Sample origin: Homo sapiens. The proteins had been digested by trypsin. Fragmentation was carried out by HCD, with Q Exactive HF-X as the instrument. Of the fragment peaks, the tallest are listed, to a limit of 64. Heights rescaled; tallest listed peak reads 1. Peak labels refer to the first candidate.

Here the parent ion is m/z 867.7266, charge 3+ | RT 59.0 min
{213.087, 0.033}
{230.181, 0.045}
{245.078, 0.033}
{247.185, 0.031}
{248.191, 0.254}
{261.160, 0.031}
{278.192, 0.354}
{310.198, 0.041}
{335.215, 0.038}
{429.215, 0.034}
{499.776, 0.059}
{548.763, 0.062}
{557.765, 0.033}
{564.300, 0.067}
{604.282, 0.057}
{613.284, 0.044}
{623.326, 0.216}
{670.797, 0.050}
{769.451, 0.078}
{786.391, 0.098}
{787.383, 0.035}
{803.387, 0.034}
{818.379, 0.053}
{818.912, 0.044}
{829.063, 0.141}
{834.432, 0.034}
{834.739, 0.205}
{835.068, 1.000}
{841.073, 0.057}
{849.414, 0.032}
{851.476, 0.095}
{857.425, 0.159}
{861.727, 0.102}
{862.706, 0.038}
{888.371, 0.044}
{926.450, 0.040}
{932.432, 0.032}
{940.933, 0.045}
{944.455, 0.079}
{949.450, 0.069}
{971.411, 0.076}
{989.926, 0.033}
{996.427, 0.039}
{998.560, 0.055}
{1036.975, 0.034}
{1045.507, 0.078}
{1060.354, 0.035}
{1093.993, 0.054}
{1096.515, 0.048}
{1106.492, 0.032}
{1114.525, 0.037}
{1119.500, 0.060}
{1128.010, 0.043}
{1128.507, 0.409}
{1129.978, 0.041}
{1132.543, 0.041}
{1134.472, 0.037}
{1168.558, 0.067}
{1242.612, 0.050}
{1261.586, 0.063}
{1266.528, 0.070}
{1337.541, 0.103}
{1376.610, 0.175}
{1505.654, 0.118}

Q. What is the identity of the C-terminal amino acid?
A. Lysine, K.

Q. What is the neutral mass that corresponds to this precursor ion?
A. Evaluating 3 × (m/z − 1.00728) gives 2600.158 Da.

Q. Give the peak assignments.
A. y2 (248.191), y8 (949.450), y9 (1096.515), y9++ (548.763), y10++ (613.284), y11++ (670.797), y17++ (989.926), b2 (310.198), b5 (623.326), b6 (786.391), b7 (857.425), b7++ (429.215), b8 (944.455), b9 (1045.507), b10 (1132.543), b11 (1261.586), b12 (1376.610), b13 (1505.654), b18++ (1036.975), b19++ (1093.993), y2-H2O (230.181), y6-H2O (787.383), y8-H3PO4 (851.476), y8-NH3 (932.432), y9-H3PO4++ (499.776), y10-H3PO4++ (564.300), y10-H2O++ (604.282), y11-H3PO4 (1242.612), y17-H3PO4++ (940.933), b8-H2O (926.450), b10-H2O (1114.525), b10-H2O++ (557.765), b20-H3PO4++ (1128.507), p-H3PO4+++ (835.068), p-H2O+++ (861.727), internal-ED (245.078)

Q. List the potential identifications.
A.
1. R(+6)FPTDYASTSEDEFGSNR(+6)NS(ph)PK(+4), probability 0.98

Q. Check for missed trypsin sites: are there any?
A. Missed cleavages: none.

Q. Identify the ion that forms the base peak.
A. m/z: 835.068 | Ion: p-H3PO4+++ | Description: the whole peptide after loss of phosphoric acid